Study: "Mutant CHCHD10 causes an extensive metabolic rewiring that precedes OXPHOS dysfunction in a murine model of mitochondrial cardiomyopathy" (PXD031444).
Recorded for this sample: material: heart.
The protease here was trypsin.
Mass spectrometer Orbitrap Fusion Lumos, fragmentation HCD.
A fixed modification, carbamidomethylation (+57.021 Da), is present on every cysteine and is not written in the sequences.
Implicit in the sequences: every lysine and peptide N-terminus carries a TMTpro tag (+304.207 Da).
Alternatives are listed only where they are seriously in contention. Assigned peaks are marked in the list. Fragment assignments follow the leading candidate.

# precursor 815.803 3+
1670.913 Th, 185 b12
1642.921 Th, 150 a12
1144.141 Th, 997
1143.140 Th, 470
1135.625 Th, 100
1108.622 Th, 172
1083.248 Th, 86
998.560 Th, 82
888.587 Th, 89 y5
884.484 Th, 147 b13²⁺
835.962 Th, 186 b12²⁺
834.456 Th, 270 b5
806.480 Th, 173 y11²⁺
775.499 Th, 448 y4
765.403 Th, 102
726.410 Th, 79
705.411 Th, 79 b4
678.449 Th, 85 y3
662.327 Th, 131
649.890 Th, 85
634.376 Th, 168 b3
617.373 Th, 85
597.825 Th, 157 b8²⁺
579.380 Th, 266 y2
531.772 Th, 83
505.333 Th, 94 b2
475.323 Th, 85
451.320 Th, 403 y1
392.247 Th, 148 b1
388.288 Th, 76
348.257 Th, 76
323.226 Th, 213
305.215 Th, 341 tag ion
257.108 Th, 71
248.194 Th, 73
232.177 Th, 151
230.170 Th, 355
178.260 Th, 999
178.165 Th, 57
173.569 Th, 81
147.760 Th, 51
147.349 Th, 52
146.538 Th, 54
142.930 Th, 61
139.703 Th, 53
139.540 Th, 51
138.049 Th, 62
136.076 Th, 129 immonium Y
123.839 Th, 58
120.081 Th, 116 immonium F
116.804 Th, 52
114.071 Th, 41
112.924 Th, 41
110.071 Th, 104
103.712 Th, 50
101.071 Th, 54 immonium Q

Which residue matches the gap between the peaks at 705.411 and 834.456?
A residue mass of 129.043, that of glutamate (E), matches the observed gap of 129.045.

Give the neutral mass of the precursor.
2444.387 Da, the result of (m/z minus 1.00728) times 3.

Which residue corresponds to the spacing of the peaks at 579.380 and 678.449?
That is a gap of 99.069, so it matches valine (V) (residue mass 99.068).

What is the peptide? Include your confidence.
SLEAEGFRVTYLPVQK
Probability: 0.99

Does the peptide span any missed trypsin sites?
1 in total, after R8.

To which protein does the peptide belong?
Cysteine desulfurase (Nfs1, Q9Z1J3), residues 167 to 182.

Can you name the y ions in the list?
y1, y2, y3, y4, y5 and y11.